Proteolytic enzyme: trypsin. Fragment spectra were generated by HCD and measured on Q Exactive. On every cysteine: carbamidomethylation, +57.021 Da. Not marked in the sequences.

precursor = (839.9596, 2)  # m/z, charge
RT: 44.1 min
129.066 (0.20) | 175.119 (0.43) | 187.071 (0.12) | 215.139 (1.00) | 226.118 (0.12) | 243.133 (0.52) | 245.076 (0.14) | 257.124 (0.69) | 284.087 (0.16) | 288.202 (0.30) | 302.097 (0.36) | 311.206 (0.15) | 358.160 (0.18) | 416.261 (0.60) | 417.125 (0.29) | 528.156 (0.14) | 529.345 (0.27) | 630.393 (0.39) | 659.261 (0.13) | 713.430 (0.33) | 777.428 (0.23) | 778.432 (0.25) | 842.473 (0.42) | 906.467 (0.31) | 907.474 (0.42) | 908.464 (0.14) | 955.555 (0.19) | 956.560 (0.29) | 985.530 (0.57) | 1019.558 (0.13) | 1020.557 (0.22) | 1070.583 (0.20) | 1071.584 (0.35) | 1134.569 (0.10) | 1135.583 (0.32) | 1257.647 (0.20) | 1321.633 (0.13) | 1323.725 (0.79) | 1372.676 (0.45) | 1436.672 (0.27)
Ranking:
1. GAQVPAGIPLTEEQLR [high]
PTMs: none
Theoretical neutral mass: 1677.9050 Da
Precursor mass error: -0.2 ppm
Matched intensity: 30%
Bond coverage: 7 of 15
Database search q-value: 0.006
Stretches of unproven order: G1-A2, P5-I8, P9-E13
Explained peaks: b2 at 129.066; y1 at 175.119; internal PAG at 226.118; b3 at 257.124; y2 at 288.202; y3 at 416.261; y8 at 985.530; y12 at 1323.725